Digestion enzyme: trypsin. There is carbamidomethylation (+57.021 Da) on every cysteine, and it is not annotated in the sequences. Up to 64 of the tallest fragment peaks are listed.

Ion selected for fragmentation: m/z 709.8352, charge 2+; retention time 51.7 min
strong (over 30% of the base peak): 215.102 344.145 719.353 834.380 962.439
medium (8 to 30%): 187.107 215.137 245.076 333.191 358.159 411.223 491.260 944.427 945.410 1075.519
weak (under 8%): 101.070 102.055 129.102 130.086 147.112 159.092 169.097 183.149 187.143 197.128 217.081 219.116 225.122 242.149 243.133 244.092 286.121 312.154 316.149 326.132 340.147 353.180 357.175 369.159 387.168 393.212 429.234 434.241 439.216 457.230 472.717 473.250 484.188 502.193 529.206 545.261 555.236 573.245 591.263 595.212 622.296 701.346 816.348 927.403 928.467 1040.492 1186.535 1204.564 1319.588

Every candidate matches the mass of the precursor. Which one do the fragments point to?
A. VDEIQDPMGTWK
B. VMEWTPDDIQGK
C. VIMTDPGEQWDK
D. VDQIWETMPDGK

The answer is A, VDEIQDPMGTWK. Matching the b and y ions to the spectrum gives 14 for A, 2 for B, 2 for C and 4 for D.

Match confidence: near certain, 99%
Fragment annotation:
y6+ 719.353
b3+ 344.145
b2+ 215.102
y8+ 962.439
y7+ 834.380
y8-NH3+ 945.410
a2+ 187.107
internal DE 245.076
y9+ 1075.519
y4+ 491.260
y2+ 333.191
internal EI-CO 215.137
y8-H2O+ 944.427
internal DEI 358.159
a4+ 429.234
y6-H2O+ 701.346
y10+ 1204.564
b4+ 457.230
y11+ 1319.588
imm(E) 102.055
a3+ 316.149
y3+ 434.241
internal EI-H2O 225.122
imm(Q) 101.070
y1+ 147.112
y5+ 622.296
internal EI 243.133
internal IQ 242.149
y1-H2O+ 129.102
internal PMGT 387.168
b3-H2O+ 326.132
internal QD 244.092
internal DE-CO 217.081
internal IQD 357.175
internal PMGTW 573.245
y1-NH3+ 130.086
imm(W) 159.092
internal PMG 286.121
y4-H2O+ 473.250
y8-H2O++ 472.717
internal DEI-H2O 340.147
b4-H2O+ 439.216